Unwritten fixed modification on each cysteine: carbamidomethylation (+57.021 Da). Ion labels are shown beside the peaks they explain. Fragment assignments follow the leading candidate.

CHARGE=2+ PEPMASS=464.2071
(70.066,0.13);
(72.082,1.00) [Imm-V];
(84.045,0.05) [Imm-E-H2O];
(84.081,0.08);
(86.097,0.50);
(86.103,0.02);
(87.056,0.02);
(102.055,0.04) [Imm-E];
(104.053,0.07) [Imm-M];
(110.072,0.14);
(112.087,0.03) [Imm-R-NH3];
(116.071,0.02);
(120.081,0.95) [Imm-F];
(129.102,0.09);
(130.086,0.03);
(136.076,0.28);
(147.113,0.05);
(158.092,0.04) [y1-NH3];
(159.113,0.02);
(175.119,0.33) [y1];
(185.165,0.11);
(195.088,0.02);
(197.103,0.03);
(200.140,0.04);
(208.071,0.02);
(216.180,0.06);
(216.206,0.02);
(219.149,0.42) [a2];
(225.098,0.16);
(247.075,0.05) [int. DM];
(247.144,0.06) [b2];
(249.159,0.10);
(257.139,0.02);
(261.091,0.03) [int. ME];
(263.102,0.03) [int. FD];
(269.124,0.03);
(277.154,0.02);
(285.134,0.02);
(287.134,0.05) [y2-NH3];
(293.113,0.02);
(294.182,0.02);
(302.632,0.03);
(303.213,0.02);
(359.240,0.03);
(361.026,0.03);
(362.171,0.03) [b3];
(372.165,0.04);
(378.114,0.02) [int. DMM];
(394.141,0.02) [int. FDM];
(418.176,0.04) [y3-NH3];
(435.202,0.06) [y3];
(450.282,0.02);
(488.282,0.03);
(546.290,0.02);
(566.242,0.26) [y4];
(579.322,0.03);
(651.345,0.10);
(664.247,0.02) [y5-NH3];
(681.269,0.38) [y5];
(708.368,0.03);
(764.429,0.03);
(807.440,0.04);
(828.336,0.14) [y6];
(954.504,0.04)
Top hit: VFDMMER
Posterior probability: 99%
Alternative assignments: none in contention
PTMs: none
Calculated monoisotopic mass: 926.3990 Da
Precursor error: +0.7 ppm
Share of listed intensity explained: 62%
Backbone bonds with an ion: 5 of 6
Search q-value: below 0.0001
Taxon: Echinococcus multilocularis
Likely also present: LVSHFVEEFKR [z=3] - 303.213: y2 | 450.282: y3 | 579.322: y4 | 708.368: y5 | 807.440: y6 | 954.504: y7

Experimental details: The sample under study is from Echinococcus multilocularis. Conditions of this sample: material: metacestode vesicle tissue; method: nanoLC C18, Q Exactive, data-dependent label-free. The peptides result from digestion with trypsin. The technique used to fragment the peptides was HCD.